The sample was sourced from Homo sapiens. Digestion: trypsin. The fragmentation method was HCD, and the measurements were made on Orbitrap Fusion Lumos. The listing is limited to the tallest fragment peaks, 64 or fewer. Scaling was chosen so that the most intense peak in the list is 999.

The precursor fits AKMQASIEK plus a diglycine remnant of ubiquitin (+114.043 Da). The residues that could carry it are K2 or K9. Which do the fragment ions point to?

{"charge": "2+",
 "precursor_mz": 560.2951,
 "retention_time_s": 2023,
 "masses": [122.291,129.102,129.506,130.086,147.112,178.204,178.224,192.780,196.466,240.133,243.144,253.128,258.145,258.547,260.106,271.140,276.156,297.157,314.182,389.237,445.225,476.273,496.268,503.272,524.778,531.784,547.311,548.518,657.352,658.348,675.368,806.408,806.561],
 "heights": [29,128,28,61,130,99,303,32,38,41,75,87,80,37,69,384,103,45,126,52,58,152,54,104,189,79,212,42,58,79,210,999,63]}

For y5 at 547.311, y6 at 675.368 and y7 at 806.408, K2 gives a match and placement on K9 gives none. AK(+114.04)MQASIEK, modified at K2.

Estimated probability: 99%
Identified fragments:
147.112,y1
276.156,y2
389.237,y3
476.273,y4
547.311,y5
675.368,y6
806.408,y7
524.778,y8^2
314.182,b2
445.225,b3
129.102,y1-18
130.086,y1-17
258.145,y2-18
657.352,y6-18
658.348,y6-17
297.157,b2-17
260.106,int MQ